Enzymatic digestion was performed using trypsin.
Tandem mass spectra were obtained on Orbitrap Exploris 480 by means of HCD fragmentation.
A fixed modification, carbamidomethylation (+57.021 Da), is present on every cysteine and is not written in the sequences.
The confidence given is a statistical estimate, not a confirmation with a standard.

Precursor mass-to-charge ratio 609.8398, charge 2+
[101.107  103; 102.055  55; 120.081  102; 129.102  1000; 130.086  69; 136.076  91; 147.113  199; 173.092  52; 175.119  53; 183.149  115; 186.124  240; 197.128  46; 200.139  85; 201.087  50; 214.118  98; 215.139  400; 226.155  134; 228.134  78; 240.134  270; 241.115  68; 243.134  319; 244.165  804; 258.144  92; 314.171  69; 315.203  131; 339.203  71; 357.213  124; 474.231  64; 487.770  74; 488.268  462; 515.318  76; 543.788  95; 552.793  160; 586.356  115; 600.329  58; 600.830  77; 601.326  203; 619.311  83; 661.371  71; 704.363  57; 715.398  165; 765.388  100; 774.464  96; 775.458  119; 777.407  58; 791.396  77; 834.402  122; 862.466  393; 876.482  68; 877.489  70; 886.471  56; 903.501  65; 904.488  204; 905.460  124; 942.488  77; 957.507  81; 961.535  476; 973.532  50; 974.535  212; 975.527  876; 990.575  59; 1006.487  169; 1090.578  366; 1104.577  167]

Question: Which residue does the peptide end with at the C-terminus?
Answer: That is lysine (K).

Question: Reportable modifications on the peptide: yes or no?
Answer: The answer is no.

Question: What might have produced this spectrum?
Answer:
#1 KEVFEASLAPK	99%

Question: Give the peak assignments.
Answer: 147.113 y1+, 244.165 y2+, 315.203 y3+, 515.318 y5+, 586.356 y6+, 715.398 y7+, 862.466 y8+, 961.535 y9+, 1090.578 y10+, 258.144 b2+, 357.213 b3+, 704.363 b6+, 791.396 b7+, 129.102 y1-H2O+, 130.086 y1-NH3+, 226.155 y2-H2O+, 240.134 b2-H2O+, 241.115 b2-NH3+, 339.203 b3-H2O+, 886.471 b8-H2O+, 957.507 b9-H2O+, 101.107 a1+, 600.830 precursor-H2O++, 601.326 precursor-NH3++, 173.092 int(EA-CO), 201.087 int(EA), 102.055 imm. E, 120.081 imm. F

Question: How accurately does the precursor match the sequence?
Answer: The calculated value is m/z 609.8401, and the resulting error is -0.4 ppm.

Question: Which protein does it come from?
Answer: Glutaminase (glsA, A0A412XUB3, Bacteroides intestinalis), residues 227 to 237.